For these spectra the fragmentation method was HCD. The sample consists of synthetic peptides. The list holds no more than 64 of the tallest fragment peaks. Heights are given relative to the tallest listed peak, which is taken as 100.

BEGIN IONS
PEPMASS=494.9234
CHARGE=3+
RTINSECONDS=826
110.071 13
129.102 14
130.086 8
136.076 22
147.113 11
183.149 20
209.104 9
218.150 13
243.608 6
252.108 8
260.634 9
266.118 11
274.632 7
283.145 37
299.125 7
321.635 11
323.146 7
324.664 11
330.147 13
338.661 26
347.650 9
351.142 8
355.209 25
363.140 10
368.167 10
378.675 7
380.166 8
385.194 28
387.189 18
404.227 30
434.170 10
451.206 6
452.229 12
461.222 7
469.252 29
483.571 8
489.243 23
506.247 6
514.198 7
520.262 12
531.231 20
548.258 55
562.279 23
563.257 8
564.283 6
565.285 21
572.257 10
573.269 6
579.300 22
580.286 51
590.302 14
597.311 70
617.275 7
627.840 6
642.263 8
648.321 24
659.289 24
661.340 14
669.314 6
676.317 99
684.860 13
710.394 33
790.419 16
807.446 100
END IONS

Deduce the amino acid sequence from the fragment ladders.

Precursor (3+) at m/z 494.9234: neutral mass 1481.748 Da.

y series (read from the C-terminus; start 19.018, water plus a proton):
y1 147.113: +128.095 = K
y2 218.150: +71.037 = A
y3 355.209: +137.059 = H
y4 469.252: +114.043 = N
y5 597.311: +128.059 = Q
y6 710.394: +113.083 = L/I
y7 807.446: +97.052 = P
Beyond the last y ion, up to the whole peptide (MH+): 675.31 = a stretch of undetermined residues

b ladder from the N-terminus, baseline proton = 1.007:
b ion 385.194: +384.187 = a stretch of undetermined residues
b ion 548.258: +163.064 = Y
b ion 676.317: +128.059 = Q

Reading, N- to C-terminus: {384.187}YQPLQNHAK (unresolved stretches are given as masses). I and L are not distinguished.

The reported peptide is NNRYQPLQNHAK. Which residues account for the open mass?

384.187: NNR, 384.187 by calculation
The whole peptide comes to 1481.749 Da, against 1481.748 measured.

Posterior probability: 99%
What each peak is: 110.07 is immonium H, 129.10 is y(1)-H2O, 130.09 is y(1)-NH3, 136.08 is immonium Y, 147.11 is y(1), 209.10 is internal HA, 218.15 is y(2), 252.11 is internal NH, 266.12 is b(4)-NH3++, 274.63 is b(4)++, 323.15 is internal NHA, 330.15 is b(5)-NH3++, 338.66 is b(5)++, 355.21 is y(3), 368.17 is b(3)-NH3, 378.68 is b(6)-NH3++, 380.17 is internal QNH, 385.19 is b(3), 387.19 is b(6)++, 404.23 is y(7)++, 451.21 is internal QNHA, 452.23 is y(4)-NH3, 469.25 is y(4), 489.24 is precursor-NH3+++, 520.26 is a(4), 531.23 is b(4)-NH3, 548.26 is b(4), 580.29 is y(5)-NH3, 590.30 is internal PLQNH, 597.31 is y(5), 627.84 is y(10)++, 648.32 is a(5), 659.29 is b(5)-NH3, 661.34 is internal PLQNHA, 676.32 is b(5), 684.86 is y(11)++, 710.39 is y(6), 790.42 is y(7)-NH3, 807.45 is y(7)